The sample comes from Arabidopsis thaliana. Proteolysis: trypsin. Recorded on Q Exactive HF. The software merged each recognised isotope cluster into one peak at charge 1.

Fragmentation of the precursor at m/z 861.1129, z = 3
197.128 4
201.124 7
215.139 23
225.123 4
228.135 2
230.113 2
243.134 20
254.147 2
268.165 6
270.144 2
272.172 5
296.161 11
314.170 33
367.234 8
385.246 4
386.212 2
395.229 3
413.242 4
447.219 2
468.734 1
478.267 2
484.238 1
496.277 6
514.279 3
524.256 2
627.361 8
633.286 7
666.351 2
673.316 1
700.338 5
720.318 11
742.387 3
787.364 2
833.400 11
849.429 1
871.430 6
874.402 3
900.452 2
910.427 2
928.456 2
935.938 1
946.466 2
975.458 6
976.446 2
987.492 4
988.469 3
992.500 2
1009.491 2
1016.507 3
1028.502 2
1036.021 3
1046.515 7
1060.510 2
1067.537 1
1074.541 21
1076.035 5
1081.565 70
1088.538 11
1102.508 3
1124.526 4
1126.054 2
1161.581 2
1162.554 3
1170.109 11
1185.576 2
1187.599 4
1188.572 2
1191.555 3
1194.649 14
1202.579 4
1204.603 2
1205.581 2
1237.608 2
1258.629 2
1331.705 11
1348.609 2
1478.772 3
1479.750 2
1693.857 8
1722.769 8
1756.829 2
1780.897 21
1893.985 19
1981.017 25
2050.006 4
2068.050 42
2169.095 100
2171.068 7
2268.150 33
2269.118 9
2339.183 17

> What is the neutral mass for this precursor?
A neutral mass of 2580.317 Da follows from (m/z − 1.00728) × 3.

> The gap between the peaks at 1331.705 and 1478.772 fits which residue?
Observed difference: 147.067. Matching residue: phenylalanine (F). Residue mass: 147.068.

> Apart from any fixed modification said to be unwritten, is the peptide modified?
No modification to report.

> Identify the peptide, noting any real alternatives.
* ELAVTSSLSSQFHLPIEDLQNPR (99%)

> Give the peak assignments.
272.17 y2+, 386.21 y3+, 627.36 y5+, 742.39 y6+, 871.43 y7+, 1081.57 y9+, 1194.65 y10+, 1331.71 y11+, 666.35 y11++, 1478.77 y12+, 1693.86 y14+, 1780.90 y15+, 1893.99 y16+, 1981.02 y17+, 2169.10 y19+, 2268.15 y20+, 2339.18 y21+, 1170.11 y21++, 243.13 b2+, 314.17 b3+, 413.24 b4+, 514.28 b5+, 2068.05 b19+, 484.24 y8-NH3++, 2050.01 y18-H2O+, 1076.04 y19-H2O++, 1126.05 y20-NH3++, 1161.58 y21-NH3++, 225.12 b2-H2O+, 296.16 b3-H2O+, 395.23 b4-H2O+, 496.28 b5-H2O+, 215.14 a2+, 385.25 a4+, 201.12 int VT

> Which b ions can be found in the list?
b2, b3, b4, b5 and b19.

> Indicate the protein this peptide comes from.
Uncharacterized protein F17O14.25 (F17O14.25, Q9C9Y2), residues 121 to 143; it is shared, with other genes numbering 1.

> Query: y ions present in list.
y2, y3, y5, y6, y7, y9, y10, y11, y12, y14, y15, y16, y17, y19, y20 and y21.